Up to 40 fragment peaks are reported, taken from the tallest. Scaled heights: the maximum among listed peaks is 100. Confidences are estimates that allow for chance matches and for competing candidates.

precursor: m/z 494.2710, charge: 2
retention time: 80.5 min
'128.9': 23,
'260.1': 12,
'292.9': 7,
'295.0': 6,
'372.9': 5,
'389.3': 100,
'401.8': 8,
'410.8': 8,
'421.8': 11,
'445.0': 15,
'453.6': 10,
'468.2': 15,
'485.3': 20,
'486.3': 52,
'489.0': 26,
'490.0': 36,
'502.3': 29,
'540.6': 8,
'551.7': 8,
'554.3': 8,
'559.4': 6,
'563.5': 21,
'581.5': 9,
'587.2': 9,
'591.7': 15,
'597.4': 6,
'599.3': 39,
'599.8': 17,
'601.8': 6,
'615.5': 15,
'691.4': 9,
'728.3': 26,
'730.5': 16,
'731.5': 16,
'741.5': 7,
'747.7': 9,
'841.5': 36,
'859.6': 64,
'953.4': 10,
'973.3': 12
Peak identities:
260.1,y2 +IK
389.3,y3 +E
502.3,y4 +I
615.5,y5 +I
730.5,y6 +D
859.6,y7 +E
128.9,b2 +GA
372.9,b4 +ED
486.3,b5 +I
599.3,b6 +I
728.3,b7 +E
841.5,b8 +I
597.4,y5-H2O
468.2,b5-H2O
Putative peptide: GAEDIIEIK, probability 99%
Modifications: none | Elemental formula: C43H74N10O16 | Error: -1.0 ppm | Bonds covered: 7 of 8 | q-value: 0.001

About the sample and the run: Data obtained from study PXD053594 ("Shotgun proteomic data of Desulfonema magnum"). The sample was prepared from Desulfonema magnum str. Montpellier. Experimental condition: material: cells; medium: propionate; extract: whole-cell lysate, in-solution tryptic digest (shotgun). The protease used was trypsin. Instrument for these spectra: Bruker Daltonics amaZon series. Fragment m/z values are accurate only to about 0.5.